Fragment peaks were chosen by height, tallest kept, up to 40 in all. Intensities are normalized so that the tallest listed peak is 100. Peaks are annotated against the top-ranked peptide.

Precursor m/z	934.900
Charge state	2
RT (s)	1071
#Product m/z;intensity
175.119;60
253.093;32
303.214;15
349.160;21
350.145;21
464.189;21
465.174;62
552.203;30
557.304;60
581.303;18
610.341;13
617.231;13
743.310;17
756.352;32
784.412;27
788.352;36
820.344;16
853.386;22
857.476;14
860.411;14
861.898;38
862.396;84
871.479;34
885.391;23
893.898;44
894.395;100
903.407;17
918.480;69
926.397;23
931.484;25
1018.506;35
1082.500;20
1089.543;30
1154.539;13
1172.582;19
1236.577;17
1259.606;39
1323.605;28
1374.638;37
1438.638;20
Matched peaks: 175.119 -> y1; 303.214 -> y2; 349.160 -> b3-H2O; 350.145 -> b3-NH3; 464.189 -> b4-H2O; 465.174 -> b4-NH3; 552.203 -> b5-NH3; 610.341 -> y5-CH4SO; 743.310 -> y13-NH3^2+; 788.352 -> y14-CH4SO^2+; 820.344 -> y14^2+; 926.397 -> p-NH3^2+; 1018.506 -> y9-CH4SO; 1082.500 -> y9; 1089.543 -> y10-CH4SO; 1236.577 -> y11-CH4SO; 1323.605 -> y12-CH4SO; 1438.638 -> y13-CH4SO
ID: QTHDSM(+15.99)ASFSSSHM(+15.99)KR
Match confidence: very likely
PTMs: oxidation on M6 and oxidation on M14
Formula: C74H117N25O28S2
Monoisotopic mass: 1867.7941 Da
Matched intensity: 38%
Backbone bonds with an ion: 4 of 15
From protein: Cell division control protein 24 (CDC24, P11433)
Species: Saccharomyces cerevisiae
Precursor neutral mass: 1867.785 Da

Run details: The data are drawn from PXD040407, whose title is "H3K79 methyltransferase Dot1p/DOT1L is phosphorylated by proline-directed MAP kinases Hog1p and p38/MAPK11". Source organism: Saccharomyces cerevisiae. The study maps sites on the H3K79 methyltransferase Dot1p that are phosphorylated by the MAP kinase Hog1p, using in vitro kinase assays with dead-kinase controls (Hog1p-K52R, Hog1p-D144A) to rule out co-purified kinases. This entry holds one run: Dot1p purified from a yeast hog1 slt2 double-knockout strain. Conditions of this sample: material: purified Dot1p protein (gel band). Enzyme used for proteolysis: trypsin. The data come from Q Exactive HF.